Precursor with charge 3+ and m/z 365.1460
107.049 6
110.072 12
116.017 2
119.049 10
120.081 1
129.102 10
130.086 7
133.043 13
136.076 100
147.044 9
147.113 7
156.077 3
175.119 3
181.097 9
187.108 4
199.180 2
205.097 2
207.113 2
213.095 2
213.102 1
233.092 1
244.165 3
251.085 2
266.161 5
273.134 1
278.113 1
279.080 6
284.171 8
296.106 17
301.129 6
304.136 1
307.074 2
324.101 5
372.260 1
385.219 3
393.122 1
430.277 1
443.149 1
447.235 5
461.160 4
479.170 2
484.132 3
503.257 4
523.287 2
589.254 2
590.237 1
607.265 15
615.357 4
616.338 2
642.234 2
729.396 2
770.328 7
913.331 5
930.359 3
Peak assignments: 147.113 (y_1 +K); 284.171 (y_2 +H); 447.235 (y_3 +Y); 607.265 (y_4 +C[+57.0215]); 304.136 (y_4²⁺); 770.328 (y_5 +Y); 930.359 (y_6 +C[+57.0215]); 324.101 (b_2 +YC[+57.0215]); 129.102 (y_1-H2O); 130.086 (y_1-NH3); 266.161 (y_2-H2O); 589.254 (y_4-H2O); 590.237 (y_4-NH3); 913.331 (y_6-NH3); 296.106 (a_2); 273.134 (internal YH-CO); 301.129 (internal YH); 461.160 (internal C[+57.0215]YH); 484.132 (internal C[+57.0215]YC[+57.0215]); 110.072 (immonium H); 133.043 (immonium C(cam)); 136.076 (immonium Y)
Leading candidate: YC[+57.0215]YC[+57.0215]YHK
Estimated confidence: firm, 99%
Calculated mass: 1092.4157 Da
Error: +0.4 ppm
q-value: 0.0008
Measured neutral mass: 1092.416 Da
Order taken from the database: none

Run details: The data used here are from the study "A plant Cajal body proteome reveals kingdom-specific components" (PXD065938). The sample material stems from Nicotiana benthamiana. Sample conditions: material: leaf; extract: streptavidin-enriched biotinylated proteins; treatment: biotin labelling; method: Q Exactive HF, top7; pooled peak list. Proteolysis: trypsin. Where isotope peaks gave a fragment's charge, it was converted to its singly charged m/z.